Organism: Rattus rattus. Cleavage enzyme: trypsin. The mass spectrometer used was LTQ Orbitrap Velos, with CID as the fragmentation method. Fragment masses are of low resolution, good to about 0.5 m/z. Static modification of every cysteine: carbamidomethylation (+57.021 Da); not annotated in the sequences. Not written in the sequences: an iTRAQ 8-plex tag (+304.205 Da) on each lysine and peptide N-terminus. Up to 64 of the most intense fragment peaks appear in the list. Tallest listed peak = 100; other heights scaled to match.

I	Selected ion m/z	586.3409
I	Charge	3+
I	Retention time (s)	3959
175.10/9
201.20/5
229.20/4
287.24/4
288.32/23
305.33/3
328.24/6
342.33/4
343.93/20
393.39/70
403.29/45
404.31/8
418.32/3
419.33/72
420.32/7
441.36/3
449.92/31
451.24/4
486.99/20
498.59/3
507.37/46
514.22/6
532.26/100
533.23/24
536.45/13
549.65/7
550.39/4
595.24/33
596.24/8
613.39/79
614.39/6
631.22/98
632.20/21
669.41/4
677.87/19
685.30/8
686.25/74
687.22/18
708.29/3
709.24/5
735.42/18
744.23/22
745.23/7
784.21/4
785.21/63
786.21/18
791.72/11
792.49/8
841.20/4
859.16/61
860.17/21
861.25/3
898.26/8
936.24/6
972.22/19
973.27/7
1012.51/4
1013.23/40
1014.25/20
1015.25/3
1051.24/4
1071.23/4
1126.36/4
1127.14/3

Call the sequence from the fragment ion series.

A precursor at m/z 586.3409 with charge 3+ means a neutral mass of 1756.001 Da.

y series, read from the C-terminus, starting from water plus a proton (19.018):
y1 175.10: +156.08 = R
y2 288.32: +113.22 = L/I
y3 403.29: +114.97 = D
y4 532.26: +128.97 = E
y5 631.22: +98.96 = V
y6 744.23: +113.01 = L/I
y7 859.16: +114.93 = D
y8 972.22: +113.06 = L/I
Delta mass, final y ion to intact peptide (MH+): 784.79 = residues left unassigned

b ions, from the N-terminus, starting at a proton (1.007):
b1 419.33: +418.32 = N with the terminal +304.21
b? 686.25: +266.92 = residues left unassigned
b? 785.21: +98.96 = V
b? 898.26: +113.05 = L/I
b? 1013.23: +114.97 = D
b? 1126.36: +113.13 = L/I

Combined: N[266.92]VLDLVEDLR. These steps give only the mass of each gap. Read L as L or I.

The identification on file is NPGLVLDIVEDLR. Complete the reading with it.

- PGL: calculated 267.158, observed 266.92
Its calculated mass is 1756.004 Da, and the precursor gives 1756.001.

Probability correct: 99%
What each peak is:
mz,ion
175.10,y1
288.32,y2
403.29,y3
532.26,y4
631.22,y5
744.23,y6
859.16,y7
972.22,y8
486.99,y8²⁺
536.45,y9²⁺
419.33,b1
686.25,b4
785.21,b5
898.26,b6
449.92,b6²⁺
1013.23,b7
507.37,b7²⁺
1126.36,b8
613.39,b9²⁺
677.87,b10²⁺
735.42,b11²⁺
791.72,b12²⁺
514.22,y4-H2O
404.31,y3 iso1
420.32,b1 iso1
533.23,y4 iso1
632.20,y5 iso1
687.22,b4 iso1
745.23,y6 iso1
786.21,b5 iso1
860.17,y7 iso1
973.27,y8 iso1
1014.25,b7 iso1